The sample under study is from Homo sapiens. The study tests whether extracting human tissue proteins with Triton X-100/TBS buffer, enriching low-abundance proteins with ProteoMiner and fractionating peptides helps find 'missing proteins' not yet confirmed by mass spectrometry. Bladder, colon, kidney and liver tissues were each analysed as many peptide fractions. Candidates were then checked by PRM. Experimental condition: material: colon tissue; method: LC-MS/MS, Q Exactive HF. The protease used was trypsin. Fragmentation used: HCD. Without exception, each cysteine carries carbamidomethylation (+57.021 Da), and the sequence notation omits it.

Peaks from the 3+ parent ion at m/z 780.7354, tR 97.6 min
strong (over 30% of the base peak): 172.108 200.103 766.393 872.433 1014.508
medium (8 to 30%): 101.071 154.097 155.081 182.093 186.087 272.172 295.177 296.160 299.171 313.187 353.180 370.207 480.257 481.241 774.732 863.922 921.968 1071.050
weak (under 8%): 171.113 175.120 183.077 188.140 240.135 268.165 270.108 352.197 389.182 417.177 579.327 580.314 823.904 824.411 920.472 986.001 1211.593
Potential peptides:
* QALGQVPDGFVQYFTNRFPR (prob. 0.90)
Mods: none; Formula: C108H158N30O29; Theoretical neutral mass: 2339.1811 Da; Explained intensity: 90%; Bonds covered: 9 of 19; Source protein: Serine/threonine-protein kinase/endoribonuclease IRE2 (ERN2, Q76MJ5); Neutral mass: 2339.184 Da; Stretches of unproven order: Q1-A2, G9-F18
Assigned peaks:
mz,ion
101.071,a1
171.113,LG internal
172.108,a2
175.120,y1
182.093,b2-H2O
183.077,b2-NH3
186.087,GQ internal
200.103,b2
270.108,PDG internal
272.172,y2
295.177,b3-H2O
296.160,b3-NH3
299.171,LGQ internal
313.187,b3
352.197,b4-H2O
353.180,b4-NH3
370.207,b4
417.177,PDGF internal
480.257,b5-H2O
481.241,b5-NH3
579.327,b6-H2O
580.314,b6-NH3
766.393,y12++
774.732,p-H2O+++
823.904,y13++
824.411,y13++ isotope
863.922,y14-NH3++
872.433,y14++
920.472,y7-NH3
921.968,y15++
986.001,y16++
1014.508,y17++
1071.050,y18++
1211.593,y9-NH3